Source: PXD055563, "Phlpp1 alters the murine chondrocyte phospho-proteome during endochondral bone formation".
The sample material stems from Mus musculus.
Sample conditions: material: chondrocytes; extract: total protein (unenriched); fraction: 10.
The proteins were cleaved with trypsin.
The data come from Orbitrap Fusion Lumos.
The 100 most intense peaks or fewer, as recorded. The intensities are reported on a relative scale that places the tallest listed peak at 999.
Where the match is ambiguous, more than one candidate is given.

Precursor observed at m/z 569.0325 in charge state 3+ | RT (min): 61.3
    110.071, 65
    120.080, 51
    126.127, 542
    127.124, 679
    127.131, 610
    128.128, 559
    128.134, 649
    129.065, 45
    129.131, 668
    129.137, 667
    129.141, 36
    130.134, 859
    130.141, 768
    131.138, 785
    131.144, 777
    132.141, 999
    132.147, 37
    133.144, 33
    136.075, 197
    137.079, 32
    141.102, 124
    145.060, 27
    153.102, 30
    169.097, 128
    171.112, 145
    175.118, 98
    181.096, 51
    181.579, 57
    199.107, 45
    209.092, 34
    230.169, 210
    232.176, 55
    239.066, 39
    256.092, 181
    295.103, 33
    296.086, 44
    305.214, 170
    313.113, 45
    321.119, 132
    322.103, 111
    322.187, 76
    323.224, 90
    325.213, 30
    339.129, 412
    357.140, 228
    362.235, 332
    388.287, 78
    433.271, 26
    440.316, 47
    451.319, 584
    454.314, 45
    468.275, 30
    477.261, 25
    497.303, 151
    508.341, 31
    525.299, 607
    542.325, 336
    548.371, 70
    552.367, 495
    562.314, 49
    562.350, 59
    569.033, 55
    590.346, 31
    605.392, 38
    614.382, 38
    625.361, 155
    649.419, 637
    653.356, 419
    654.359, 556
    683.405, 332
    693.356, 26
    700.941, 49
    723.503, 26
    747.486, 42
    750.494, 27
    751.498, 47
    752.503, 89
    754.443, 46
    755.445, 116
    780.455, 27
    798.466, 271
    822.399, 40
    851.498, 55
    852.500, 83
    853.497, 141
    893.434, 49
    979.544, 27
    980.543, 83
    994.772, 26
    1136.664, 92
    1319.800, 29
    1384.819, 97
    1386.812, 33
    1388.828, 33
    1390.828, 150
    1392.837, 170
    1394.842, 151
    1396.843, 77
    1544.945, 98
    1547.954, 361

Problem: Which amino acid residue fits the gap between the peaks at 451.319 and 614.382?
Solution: Gap of 163.063 observed, consistent with residue mass 163.063 for tyrosine (Y).

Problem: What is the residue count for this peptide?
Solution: 7 residues.

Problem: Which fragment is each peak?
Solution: 132.141: tag reporter, 130.134: tag reporter, 131.138: tag reporter, 131.144: tag reporter, 130.141: tag reporter, 127.124: tag reporter, 129.131: tag reporter, 129.137: tag reporter, 128.134: tag reporter, 127.131: tag reporter, 451.319: y1, 128.128: tag reporter, 126.127: tag reporter, 683.405: y3-H2O, 362.235: b1, 798.466: y4, 136.075: Y immonium, 305.214: cleaved tag, 569.033: precursor^3, 454.314: b3^2, 614.382: y2, 132.147: tag reporter, 129.141: tag reporter, 133.144: tag reporter, 137.079: Y immonium iso1, 780.455: y4-H2O

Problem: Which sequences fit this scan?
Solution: (+304.21)-GK(+304.21)LPSYK(+304.21)
Confidence in the match: near certain

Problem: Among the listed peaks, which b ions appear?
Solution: b1 and b3.

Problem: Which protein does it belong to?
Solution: Cleavage stimulation factor subunit 3 (Cstf3, Q99LI7), residues 113 to 119.

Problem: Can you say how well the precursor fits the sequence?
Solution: The theoretical m/z is 569.0325, which gives an error of +0.1 ppm.